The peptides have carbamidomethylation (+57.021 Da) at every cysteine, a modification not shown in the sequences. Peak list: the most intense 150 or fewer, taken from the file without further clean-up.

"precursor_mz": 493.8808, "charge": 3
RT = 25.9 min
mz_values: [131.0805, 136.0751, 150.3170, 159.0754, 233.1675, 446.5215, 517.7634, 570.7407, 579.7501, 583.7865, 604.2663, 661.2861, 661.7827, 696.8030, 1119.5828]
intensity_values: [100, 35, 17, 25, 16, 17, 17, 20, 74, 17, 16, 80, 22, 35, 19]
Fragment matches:
131.0805 → y3(2+) +GGK
661.2861 → y15(2+)
159.0754 → b2 +AS
661.7827 → y15(2+) iso1
Best candidate: ASGTQGASEDNSGGGGK
Confidence: tentative, 60%
Next best: other - tentative, 40%
Observed mass: 1478.621 Da

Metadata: Peptides were generated by digestion with trypsin. MS instrument: Q Exactive | fragmentation: HCD.